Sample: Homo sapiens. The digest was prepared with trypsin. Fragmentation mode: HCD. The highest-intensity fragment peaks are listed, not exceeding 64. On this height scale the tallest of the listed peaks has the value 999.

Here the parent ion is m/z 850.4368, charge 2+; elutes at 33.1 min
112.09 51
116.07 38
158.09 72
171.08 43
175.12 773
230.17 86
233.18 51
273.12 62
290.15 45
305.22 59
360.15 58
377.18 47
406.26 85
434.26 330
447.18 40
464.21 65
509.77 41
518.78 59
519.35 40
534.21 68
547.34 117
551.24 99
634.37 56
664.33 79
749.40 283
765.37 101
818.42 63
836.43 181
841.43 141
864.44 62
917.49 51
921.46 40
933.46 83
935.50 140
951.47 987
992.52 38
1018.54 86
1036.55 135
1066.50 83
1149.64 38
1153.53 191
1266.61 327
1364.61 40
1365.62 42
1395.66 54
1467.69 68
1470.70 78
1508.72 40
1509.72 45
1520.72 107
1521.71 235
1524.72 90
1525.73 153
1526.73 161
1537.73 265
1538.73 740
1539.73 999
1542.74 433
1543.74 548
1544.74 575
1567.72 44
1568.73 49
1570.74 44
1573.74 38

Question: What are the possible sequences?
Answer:
* (tmtpro)-ELSDSVTLSSSDR, very high

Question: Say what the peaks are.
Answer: y(1) at 175.12 | y(2) at 290.15 | y(3) at 377.18 | y(4) at 464.21 | y(5) at 551.24 | y(6) at 664.33 | y(7) at 765.37 | y(8) at 864.44 | y(9) at 951.47 | y(10) at 1066.50 | y(11) at 1153.53 | y(12) at 1266.61 | b(1) at 434.26 | b(2) at 547.34 | b(3) at 634.37 | b(4) at 749.40 | b(5) at 836.43 | b(6) at 935.50 | b(7) at 1036.55 | b(8) at 1149.64 | y(1)-17 at 158.09 | y(2)-17 at 273.12 | y(3)-17 at 360.15 | y(4)-17 at 447.18 | y(5)-17 at 534.21 | y(9)-18 at 933.46 | b(5)-18 at 818.42 | b(6)-18 at 917.49 | b(7)-18 at 1018.54 | a(1) at 406.26 | a(2) at 519.35 | precursor-18^2 at 841.43 | imm(R-17) at 112.09 | cleaved tag at 305.22

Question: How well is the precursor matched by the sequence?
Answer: The expected m/z is 850.4371, making the error -0.4 ppm.

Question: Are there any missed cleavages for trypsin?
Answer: Missed sites: 0.